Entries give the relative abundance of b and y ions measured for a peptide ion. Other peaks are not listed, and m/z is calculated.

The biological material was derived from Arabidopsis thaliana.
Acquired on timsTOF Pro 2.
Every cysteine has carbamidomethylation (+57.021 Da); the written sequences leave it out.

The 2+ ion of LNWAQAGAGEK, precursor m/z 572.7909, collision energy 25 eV
333.177;54 <y3>
461.235;96 <y5>
485.251;100 <b4>
613.309;36 <b5>
660.331;53 <y7>
731.368;57 <y8>
917.448;33 <y9>
1031.490;59 <y10>

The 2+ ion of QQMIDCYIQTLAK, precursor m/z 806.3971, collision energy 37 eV
331.234;55 <y3>
388.165;71 <b3>
432.282;76 <y4>
501.249;100 <b4>
560.340;87 <y5>
616.276;66 <b5>
673.424;73 <y6>
836.488;38 <y7>
996.518;60 <y8>
1111.545;54 <y9>
1180.513;72 <b9>
1224.629;73 <y10>
1355.670;70 <y11>

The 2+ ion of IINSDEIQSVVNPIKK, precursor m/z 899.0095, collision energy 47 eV
275.208;77 <y2>
341.218;79 <b3>
485.345;100 <y4>
543.277;94 <b5>
599.388;70 <y5>
672.320;57 <b6>
698.456;39 <y6>
797.524;63 <y7>
884.556;49 <y8>
913.463;41 <b8>
1000.495;58 <b9>
1012.615;45 <y9>
1099.563;55 <b10>
1125.699;20 <y10>
1254.742;48 <y11>

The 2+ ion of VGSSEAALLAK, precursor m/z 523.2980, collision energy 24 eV
331.161;62 <b4>
331.234;68 <y3>
444.318;44 <y4>
515.355;54 <y5>
586.392;62 <y6>
602.278;58 <b7>
715.362;43 <b8>
715.435;36 <y7>
802.467;71 <y8>
828.446;51 <b9>
889.499;99 <y9>
946.520;100 <y10>

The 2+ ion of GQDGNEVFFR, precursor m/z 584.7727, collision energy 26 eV
469.256;69 <y3>
568.324;100 <y4>
601.221;7 <b6>
697.367;90 <y5>
847.358;58 <b8>
868.431;49 <y7>
983.458;30 <y8>